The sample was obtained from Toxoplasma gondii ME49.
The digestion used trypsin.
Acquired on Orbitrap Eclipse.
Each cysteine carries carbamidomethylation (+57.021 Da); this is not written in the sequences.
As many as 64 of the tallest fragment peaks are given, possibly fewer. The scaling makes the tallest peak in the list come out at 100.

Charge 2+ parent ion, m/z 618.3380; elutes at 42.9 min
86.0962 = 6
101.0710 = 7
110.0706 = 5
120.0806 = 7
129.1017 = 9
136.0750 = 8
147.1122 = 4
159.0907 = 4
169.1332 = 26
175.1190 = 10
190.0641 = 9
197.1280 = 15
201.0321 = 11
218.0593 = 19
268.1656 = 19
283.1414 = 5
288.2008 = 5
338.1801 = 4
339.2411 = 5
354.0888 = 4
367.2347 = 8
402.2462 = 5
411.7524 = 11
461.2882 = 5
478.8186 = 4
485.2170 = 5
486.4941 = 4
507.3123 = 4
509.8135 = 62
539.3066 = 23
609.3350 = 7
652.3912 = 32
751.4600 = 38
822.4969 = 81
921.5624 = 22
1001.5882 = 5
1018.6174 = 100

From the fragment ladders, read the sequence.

Precursor neutral mass is 1234.661 Da (m/z 618.3380, charge state 2+).

Stepping through the y ions from the C-terminus, beginning from water plus a proton (19.018):
y1 175.1190: +156.1012 = R
y2 288.2008: +113.0818 = L/I
y3 402.2462: +114.0454 = N
y4 539.3066: +137.0604 = H
y5 652.3912: +113.0846 = L/I
y6 751.4600: +99.0688 = V
y7 822.4969: +71.0369 = A
y8 921.5624: +99.0655 = V
y9 1018.6174: +97.0550 = P
Going from the last y ion to the whole peptide (MH+): 217.05 = a gap that fits C(+57.02) + G (order open)

Start at 1.007 (a proton) and follow the b series from the N-terminus:
b2 218.0593: +217.0520 = a gap that fits C(+57.02) + G (order open)
b? 485.2170: +267.1577 = a gap (residues unknown)

Putting the steps together: (217.0520 Da)PVAVLHNLR. This is not a full sequence. Any L could be I.

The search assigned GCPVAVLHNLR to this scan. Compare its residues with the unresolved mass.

GC(+57.02) weighs 217.052, for the gap of 217.0520.
Its calculated mass is 1234.660 Da, and the precursor gives 1234.661.

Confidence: 99%
Explained peaks:
imm L/I	86.0962
imm H	110.0706
int. PV-CO	169.1332
y1	175.1190
a2	190.0641
int. PV	197.1280
b2	218.0593
int. PVA	268.1656
y2	288.2008
int. PVAV	367.2347
y3	402.2462
y7++	411.7524
y8++	461.2882
b5	485.2170
y9++	509.8135
y4	539.3066
parent-H2O++	609.3350
y5	652.3912
y6	751.4600
y7	822.4969
y8	921.5624
y9-NH3	1001.5882
y9	1018.6174